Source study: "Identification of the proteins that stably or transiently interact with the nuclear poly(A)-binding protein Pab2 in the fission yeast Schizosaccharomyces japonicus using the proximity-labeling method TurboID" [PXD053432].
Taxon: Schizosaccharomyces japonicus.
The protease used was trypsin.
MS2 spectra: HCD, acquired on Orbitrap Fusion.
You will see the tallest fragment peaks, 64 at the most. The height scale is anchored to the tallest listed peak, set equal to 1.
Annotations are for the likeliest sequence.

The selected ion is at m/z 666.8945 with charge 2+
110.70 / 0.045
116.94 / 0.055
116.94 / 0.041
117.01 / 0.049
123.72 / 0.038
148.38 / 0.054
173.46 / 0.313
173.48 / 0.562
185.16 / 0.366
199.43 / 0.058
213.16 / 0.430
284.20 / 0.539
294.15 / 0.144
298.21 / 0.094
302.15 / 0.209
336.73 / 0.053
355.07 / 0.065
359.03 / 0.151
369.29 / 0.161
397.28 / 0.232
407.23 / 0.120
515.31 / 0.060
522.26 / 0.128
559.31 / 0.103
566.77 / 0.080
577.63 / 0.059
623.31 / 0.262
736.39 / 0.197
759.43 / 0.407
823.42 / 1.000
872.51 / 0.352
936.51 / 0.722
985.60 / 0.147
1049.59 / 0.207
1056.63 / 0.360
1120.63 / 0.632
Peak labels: {"823.42": "y7", "936.51": "y8", "1120.63": "y10", "284.20": "b3", "213.16": "b2", "759.43": "y7-64", "185.16": "a2", "1056.63": "y10-64", "872.51": "y8-64", "623.31": "y5", "397.28": "b4", "1049.59": "y9", "736.39": "y6", "369.29": "a4", "294.15": "y2", "522.26": "y4", "407.23": "y3", "559.31": "y5-64", "298.21": "int. ALL"}
Likeliest peptide: LVALLSLTDLM[+15.9949]K
Probability correct: 99%
Molecular formula: C60H109N13O18S; Protein: Inosine-5'-monophosphate dehydrogenase (gua1, B6K0A5); Residues: 222-233; Taxon: Schizosaccharomyces japonicus; Residues whose order the peaks leave open: L1-V2, M11-K12